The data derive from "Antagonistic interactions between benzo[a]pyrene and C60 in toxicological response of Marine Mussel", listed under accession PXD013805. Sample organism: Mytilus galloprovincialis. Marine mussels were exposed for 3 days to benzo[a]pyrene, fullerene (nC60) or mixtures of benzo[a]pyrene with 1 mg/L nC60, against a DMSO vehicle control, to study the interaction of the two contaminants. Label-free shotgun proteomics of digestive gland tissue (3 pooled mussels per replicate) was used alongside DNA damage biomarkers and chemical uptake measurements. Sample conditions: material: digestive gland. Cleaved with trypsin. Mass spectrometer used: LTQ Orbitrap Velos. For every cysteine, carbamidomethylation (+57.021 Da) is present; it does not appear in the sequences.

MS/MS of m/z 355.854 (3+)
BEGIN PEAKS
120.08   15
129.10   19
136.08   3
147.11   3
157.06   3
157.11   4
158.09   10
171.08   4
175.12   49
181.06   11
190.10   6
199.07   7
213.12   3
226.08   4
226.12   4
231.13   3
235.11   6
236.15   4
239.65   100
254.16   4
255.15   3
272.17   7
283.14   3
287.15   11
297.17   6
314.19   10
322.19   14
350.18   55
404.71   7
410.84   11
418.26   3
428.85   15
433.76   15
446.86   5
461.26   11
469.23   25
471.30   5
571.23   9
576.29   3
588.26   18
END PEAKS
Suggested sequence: KENTDFRR
Assignment confidence: confident, 99%
Modified residues: none | Formula: C44H72N16O15 | Monoisotopic mass: 1064.5363 Da | Matched intensity: 64% | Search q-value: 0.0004 | Protein: Na(+)/H(+) exchange regulatory cofactor NHE-RF1 (MGAL_10B090183, A0A8B6EU84) | Protein's organism: Mytilus galloprovincialis | Precursor neutral mass: 1064.540 Da
Explained peaks: 175.12 -> y1, 239.65 -> y3 2+, 404.71 -> y6 2+, 469.23 -> y7 2+, 588.26 -> b5, 157.11 -> y1-H2O, 158.09 -> y1-NH3, 314.19 -> y2-NH3, 461.26 -> y3-NH3, 231.13 -> y3-NH3 2+, 576.29 -> y4-NH3, 571.23 -> b5-NH3, 350.18 -> precursor-NH3 3+, 120.08 -> Imm-F